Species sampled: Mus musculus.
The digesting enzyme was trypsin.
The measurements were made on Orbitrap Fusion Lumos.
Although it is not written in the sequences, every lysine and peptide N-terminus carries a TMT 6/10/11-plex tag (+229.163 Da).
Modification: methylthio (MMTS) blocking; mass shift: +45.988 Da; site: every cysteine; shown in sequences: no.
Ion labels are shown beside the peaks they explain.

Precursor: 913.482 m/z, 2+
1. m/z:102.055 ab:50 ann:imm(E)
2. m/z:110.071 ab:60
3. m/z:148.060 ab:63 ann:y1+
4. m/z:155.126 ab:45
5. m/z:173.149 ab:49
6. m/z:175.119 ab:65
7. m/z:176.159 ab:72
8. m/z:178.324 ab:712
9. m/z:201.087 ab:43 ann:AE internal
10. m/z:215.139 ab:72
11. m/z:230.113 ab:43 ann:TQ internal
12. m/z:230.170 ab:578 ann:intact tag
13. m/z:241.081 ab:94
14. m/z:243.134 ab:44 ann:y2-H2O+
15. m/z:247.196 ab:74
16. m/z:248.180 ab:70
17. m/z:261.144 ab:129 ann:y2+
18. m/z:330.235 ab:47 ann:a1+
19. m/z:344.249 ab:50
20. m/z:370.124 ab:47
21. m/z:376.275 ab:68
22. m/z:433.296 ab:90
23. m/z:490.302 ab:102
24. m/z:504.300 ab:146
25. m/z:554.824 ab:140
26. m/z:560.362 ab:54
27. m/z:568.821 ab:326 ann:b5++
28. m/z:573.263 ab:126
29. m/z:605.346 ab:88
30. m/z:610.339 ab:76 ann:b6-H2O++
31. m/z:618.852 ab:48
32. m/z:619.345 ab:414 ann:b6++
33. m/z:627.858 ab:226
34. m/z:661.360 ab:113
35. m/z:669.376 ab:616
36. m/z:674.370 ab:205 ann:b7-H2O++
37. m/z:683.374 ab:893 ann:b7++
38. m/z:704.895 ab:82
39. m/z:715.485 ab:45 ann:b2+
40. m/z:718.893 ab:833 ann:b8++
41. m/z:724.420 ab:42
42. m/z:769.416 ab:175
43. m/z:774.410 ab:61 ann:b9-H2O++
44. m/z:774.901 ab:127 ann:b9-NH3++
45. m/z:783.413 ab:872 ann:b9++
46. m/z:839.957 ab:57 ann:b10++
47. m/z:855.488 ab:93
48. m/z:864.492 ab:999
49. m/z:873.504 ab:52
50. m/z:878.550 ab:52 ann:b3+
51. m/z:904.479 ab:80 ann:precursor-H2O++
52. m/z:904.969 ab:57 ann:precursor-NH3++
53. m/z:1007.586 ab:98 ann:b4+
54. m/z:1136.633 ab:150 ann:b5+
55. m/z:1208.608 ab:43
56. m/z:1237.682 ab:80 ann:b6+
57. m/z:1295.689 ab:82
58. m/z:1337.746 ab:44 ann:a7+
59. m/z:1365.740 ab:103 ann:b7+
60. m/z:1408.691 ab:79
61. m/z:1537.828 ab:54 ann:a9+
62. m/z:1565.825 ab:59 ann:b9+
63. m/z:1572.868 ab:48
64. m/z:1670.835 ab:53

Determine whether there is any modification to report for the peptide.
No, nothing to report.

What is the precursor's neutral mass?
1824.949 Da [(m/z − 1.00728) × 2].

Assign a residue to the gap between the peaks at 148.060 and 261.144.
A residue mass of 113.084, that of leucine or isoleucine (L/I), matches the observed gap of 113.084.

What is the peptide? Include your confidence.
QKYEETQAELE (prob. 99%)

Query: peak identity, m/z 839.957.
The peak at m/z 839.957 is b10++: the first 10 residues (QKYEETQAEL), charge 2+.

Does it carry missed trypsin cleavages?
Number missed: 1, directly after K2.

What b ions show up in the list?
b2, b3, b4, b5, b6, b7, b8, b9 and b10.

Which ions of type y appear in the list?
y1 and y2.